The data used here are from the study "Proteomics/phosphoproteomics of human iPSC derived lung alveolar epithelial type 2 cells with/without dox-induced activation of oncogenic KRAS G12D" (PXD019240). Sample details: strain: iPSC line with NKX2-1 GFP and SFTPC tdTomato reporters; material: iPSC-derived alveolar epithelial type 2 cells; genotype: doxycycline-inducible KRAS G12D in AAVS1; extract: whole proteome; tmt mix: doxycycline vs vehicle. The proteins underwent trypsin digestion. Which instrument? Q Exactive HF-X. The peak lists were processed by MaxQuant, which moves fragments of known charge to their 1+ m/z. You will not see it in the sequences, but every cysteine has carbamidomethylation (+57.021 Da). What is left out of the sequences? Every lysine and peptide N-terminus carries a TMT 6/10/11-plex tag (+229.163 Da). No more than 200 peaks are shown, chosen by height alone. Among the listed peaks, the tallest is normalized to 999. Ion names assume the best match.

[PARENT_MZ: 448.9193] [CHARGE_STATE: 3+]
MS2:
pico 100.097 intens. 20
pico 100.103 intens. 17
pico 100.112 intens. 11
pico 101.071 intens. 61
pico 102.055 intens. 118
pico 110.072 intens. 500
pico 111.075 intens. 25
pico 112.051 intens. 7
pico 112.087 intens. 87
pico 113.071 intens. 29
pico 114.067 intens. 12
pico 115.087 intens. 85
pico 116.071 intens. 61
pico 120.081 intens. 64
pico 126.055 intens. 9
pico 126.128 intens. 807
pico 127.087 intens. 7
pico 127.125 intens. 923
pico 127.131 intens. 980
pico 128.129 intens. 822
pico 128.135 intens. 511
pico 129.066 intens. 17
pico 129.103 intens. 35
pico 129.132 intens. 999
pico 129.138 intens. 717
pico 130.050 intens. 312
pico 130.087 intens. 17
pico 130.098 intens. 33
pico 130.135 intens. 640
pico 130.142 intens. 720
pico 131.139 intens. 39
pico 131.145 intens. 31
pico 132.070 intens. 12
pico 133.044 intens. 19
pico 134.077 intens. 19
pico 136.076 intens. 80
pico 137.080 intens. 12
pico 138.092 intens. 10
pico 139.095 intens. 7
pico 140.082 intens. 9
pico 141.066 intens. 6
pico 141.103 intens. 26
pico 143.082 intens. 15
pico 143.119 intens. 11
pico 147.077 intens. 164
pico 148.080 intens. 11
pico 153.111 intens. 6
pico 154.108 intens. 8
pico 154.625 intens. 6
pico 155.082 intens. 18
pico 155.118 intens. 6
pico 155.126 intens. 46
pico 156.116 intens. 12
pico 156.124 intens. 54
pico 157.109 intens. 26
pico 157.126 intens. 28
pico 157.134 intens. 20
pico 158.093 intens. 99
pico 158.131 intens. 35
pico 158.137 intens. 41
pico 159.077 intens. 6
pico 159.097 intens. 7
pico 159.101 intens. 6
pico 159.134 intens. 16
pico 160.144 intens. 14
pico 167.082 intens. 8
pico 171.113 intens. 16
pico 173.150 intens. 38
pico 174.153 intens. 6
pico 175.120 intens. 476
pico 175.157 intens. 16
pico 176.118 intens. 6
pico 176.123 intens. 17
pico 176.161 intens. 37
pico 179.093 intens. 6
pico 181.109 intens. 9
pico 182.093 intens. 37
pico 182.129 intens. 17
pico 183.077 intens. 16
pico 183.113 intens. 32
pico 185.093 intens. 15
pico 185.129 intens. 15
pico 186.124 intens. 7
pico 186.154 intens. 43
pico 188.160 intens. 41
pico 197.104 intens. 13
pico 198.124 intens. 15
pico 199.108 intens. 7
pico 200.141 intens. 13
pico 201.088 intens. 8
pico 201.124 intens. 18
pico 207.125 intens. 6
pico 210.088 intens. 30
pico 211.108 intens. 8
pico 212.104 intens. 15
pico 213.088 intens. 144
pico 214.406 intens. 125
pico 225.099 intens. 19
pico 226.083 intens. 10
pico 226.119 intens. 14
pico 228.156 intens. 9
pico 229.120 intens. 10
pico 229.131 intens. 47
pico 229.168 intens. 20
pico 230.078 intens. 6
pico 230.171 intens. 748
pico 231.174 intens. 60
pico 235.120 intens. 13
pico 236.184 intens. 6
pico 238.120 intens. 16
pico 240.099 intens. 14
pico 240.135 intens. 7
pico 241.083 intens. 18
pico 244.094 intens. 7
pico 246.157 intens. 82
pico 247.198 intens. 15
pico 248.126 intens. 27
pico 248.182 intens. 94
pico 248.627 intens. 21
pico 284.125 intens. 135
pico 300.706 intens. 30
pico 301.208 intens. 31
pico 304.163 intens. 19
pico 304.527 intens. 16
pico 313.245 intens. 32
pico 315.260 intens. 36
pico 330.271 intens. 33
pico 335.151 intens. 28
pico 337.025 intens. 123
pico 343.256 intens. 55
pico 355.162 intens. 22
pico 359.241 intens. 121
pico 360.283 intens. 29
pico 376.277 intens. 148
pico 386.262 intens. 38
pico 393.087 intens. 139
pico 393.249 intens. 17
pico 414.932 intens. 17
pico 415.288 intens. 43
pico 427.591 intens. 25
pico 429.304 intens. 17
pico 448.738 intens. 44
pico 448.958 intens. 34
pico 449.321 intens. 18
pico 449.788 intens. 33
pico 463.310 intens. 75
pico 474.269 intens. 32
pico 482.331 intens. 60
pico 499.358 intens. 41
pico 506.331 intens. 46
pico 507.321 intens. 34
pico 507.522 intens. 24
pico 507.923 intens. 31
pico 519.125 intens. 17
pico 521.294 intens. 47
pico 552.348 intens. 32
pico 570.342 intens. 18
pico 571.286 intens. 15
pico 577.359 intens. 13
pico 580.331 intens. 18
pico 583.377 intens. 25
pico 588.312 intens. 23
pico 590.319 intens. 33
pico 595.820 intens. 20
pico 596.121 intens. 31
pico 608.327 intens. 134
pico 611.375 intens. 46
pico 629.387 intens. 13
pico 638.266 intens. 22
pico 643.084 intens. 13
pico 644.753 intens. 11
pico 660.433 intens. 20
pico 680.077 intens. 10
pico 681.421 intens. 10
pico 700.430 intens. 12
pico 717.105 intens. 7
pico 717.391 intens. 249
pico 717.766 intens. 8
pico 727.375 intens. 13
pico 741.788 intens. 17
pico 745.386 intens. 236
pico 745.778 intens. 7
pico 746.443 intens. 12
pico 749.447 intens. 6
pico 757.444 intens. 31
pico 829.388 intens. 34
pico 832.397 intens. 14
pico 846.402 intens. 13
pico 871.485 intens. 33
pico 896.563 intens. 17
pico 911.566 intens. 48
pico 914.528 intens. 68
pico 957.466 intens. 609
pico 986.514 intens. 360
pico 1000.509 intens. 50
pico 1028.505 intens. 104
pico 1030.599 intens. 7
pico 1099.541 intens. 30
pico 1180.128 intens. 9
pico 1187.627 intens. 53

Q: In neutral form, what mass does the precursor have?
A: Mass (neutral) 1343.736 Da, computed as (m/z − 1.00728) × 3.

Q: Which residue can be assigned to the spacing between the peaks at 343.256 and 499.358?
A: The gap comes to 156.102. The residue that fits is arginine (R), residue mass 156.101.

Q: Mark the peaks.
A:
mz,ion
175.120,y1 +R
246.157,y2 +A
359.241,y3 +I
474.269,y4 +D
588.312,y5 +N
846.402,y7 +EE
343.256,b1 +L
499.358,b2 +R
757.444,b4 +EE
871.485,b5 +N
986.514,b6 +D
157.109,y1-H2O
158.093,y1-NH3
229.131,y2-NH3
571.286,y5-NH3
482.331,b2-NH3
611.375,b3-NH3
315.260,a1
102.055,immonium E
112.087,immonium R-NH3
230.171,tag ion
126.128,reporter
127.125,reporter
127.131,reporter
128.129,reporter
128.135,reporter
129.132,reporter
129.138,reporter
130.135,reporter
130.142,reporter
131.139,reporter
131.145,reporter
176.123,y1 iso1
231.174,tag ion iso1

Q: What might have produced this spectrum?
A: LREENDIAR
Est. probability: 99%

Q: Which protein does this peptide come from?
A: Centrosomal protein of 55 kDa (CEP55, Q53EZ4), residues 307 to 315.

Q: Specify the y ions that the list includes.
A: y1, y2, y3, y4, y5 and y7.